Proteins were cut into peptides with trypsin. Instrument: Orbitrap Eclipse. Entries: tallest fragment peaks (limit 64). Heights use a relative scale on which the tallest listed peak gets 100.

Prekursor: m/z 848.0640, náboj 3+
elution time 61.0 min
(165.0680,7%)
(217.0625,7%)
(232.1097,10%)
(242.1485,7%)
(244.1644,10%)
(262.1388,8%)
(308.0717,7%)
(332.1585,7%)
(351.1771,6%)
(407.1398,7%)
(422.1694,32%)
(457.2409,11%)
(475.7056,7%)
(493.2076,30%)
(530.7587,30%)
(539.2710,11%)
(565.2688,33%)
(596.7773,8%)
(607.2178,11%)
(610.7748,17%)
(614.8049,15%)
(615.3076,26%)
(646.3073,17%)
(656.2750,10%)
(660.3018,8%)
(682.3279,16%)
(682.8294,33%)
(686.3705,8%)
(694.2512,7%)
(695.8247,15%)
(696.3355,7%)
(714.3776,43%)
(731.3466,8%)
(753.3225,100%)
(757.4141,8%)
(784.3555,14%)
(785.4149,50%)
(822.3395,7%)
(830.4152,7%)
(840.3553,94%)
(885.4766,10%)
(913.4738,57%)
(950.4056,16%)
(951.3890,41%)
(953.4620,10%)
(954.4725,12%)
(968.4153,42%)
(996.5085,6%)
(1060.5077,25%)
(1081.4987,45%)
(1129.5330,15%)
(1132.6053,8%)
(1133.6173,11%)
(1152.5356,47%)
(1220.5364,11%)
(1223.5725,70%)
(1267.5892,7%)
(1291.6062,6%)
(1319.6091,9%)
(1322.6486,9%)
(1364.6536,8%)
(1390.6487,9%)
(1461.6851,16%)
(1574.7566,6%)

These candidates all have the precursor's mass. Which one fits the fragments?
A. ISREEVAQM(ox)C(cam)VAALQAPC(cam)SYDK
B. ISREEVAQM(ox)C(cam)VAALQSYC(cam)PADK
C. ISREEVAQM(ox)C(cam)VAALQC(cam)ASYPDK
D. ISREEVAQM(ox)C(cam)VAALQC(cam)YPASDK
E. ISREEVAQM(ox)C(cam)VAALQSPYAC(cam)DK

E, i.e. ISREEVAQM(ox)C(cam)VAALQSPYAC(cam)DK. Matches (b and y ions) = 23 for A, 24 for B, 23 for C, 23 for D and 27 for E.

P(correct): 99%
Ion assignments: 753.3225 is y6; 840.3553 is y7; 1223.5725 is y11; 913.4738 is b8; 785.4149 is b7; 1152.5356 is y10; 1081.4987 is y9; 714.3776 is b6; 968.4153 is y8; 951.3890 is y8-17; 422.1694 is y3; 530.7587 is b9^2+; 493.2076 is y4; 615.3076 is b5; 1060.5077 is b9; 610.7748 is b10^2+; 1461.6851 is b13; 950.4056 is y8-18; 695.8247 is b12^2+; 607.2178 is int PYAC(cam)D; 457.2409 is b8^2+; 1220.5364 is b10; 656.2750 is y5; 885.4766 is a8; 1319.6091 is b11; 1322.6486 is y12; 1390.6487 is b12; 262.1388 is y2; 660.3018 is b11^2+; 731.3466 is b13^2+; 332.1585 is int PYA; 407.1398 is int M(ox)C(cam)V; 822.3395 is y7-18; 308.0717 is int M(ox)C(cam); 475.7056 is y8-18^2+; 242.1485 is int LQ; 1574.7566 is b14; 996.5085 is b9-64; 1291.6062 is a11